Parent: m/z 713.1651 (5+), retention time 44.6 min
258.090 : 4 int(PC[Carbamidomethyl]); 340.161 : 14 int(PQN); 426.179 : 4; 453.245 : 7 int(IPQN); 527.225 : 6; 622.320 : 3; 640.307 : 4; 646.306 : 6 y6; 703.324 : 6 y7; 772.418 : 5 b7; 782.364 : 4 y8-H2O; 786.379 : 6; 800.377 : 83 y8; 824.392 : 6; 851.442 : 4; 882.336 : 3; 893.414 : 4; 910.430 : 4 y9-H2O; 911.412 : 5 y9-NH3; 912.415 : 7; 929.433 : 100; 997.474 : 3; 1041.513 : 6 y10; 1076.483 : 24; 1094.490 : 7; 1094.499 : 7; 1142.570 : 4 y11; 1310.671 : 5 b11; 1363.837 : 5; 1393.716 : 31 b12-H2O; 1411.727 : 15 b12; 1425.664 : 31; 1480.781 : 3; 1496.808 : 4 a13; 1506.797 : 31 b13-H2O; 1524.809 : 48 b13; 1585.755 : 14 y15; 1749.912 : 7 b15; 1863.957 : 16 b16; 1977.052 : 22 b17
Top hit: KLGQHAHPFFFTIPQNLPC[Carbamidomethyl]SVTLQPGPEDTGK
Conf.: high, 90%
Monoisotopic mass: 3560.7875 Da
Precursor mass error: +0.5 ppm
Explained intensity: 60%
Order not fixed by the main ion series: K1-H7, P8-F11, P14-Q15, P18-V21, L23-Q24, P27-K32

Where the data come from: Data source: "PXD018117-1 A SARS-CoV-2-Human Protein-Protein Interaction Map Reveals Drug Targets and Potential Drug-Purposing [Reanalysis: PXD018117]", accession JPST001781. The proteins were cleaved with trypsin. Mass spectrometer used: Q Exactive Plus.